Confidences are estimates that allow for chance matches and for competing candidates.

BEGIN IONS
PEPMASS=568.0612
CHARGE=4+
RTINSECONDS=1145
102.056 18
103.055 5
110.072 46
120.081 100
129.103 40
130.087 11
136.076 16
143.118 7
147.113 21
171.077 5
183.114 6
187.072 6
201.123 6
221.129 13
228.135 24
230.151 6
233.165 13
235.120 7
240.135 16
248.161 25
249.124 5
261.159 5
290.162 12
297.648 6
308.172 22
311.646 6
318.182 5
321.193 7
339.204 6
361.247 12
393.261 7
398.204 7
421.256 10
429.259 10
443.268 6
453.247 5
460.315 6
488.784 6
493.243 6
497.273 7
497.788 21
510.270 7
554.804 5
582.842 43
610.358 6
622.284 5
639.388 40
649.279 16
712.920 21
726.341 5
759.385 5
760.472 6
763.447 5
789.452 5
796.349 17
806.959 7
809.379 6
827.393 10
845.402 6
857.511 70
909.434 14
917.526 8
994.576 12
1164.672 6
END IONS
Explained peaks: 147.113: y1; 248.161: y2; 361.247: y3; 460.315: y4; 857.511: y8; 429.259: y8++; 994.576: y9; 497.788: y9++; 1164.672: y11; 582.842: y11++; 639.388: y12++; 712.920: y13++; 763.447: y14++; 806.959: y15++; 845.402: b8; 129.103: y1-H2O; 130.087: y1-NH3; 488.784: y9-H2O++; 240.135: b2-H2O; 339.204: b3-H2O; 453.247: b4-H2O; 510.270: b5-H2O; 726.341: b7-H2O; 827.393: b8-H2O; 102.056: a1; 230.151: a2; 187.072: int(GE); 221.129: int(TF-CO); 233.165: int(FI-CO); 235.120: int(HP); 249.124: int(TF); 261.159: int(FI); 308.172: int(GIH); 318.182: int(FIG); 398.204: int(PSNV); 421.256: int(IGIH); 497.273: int(PSNVV); 610.358: int(PSNVVL); 110.072: imm H; 120.081: imm F
Suggested sequence: EKVNGESTFIGIHPSNVVLTK
Chance of being right: 99%
PTMs: none | Molecular formula: C101H165N27O32 | Calculated monoisotopic mass: 2268.2114 Da | Bond coverage: 11 of 20 | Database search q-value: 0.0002 | From protein: 60S ribosomal protein L26, putative (PF3D7_0312800, O77364) | Protein positions: 87-107 | Neutral mass: 2268.216 Da

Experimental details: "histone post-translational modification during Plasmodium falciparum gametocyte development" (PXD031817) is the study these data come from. The biological source of the sample is Plasmodium falciparum 3D7. The study characterizes histone post-translational modifications in Plasmodium falciparum gametocytes across development. Histones were extracted from early (day 4, stage II), middle (day 8, stage III-IV) and late (day 12, stage V) gametocytes and analysed by mass spectrometry. Sample details: strain: 3D7; material: gametocytes; extract: acid-extracted histones, in-gel digest. The proteins underwent trypsin digestion. MS instrument: Q Exactive Plus.